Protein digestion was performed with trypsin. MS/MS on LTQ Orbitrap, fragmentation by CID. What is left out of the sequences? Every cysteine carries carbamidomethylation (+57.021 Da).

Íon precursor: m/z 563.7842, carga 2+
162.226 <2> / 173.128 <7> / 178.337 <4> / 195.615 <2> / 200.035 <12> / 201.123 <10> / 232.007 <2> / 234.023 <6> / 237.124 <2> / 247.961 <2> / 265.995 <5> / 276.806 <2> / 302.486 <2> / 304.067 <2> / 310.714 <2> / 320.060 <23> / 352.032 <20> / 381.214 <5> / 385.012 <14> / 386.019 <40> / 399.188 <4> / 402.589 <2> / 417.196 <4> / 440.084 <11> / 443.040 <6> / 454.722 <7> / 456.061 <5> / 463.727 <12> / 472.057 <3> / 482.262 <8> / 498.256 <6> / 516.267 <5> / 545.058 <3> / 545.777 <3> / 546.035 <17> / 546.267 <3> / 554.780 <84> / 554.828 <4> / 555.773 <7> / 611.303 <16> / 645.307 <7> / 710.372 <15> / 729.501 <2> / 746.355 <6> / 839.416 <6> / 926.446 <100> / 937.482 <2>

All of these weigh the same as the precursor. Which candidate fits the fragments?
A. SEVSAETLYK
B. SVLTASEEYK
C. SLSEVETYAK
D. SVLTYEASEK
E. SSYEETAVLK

SLSEVETYAK, labeled C. Counting the matched b and y ions gives 0 for A, 0 for B, 12 for C, 0 for D and 0 for E.

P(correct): 99%
Peak identities:
a2 173.128
b2 201.123
y3 381.214
b4-H2O 399.188
b4 417.196
y8-H2O++ 454.722
y8++ 463.727
y4 482.262
b5-H2O 498.256
b5 516.267
precursor-H2O++ 554.780
y5 611.303
b6 645.307
y6 710.372
b7 746.355
y7 839.416
y8 926.446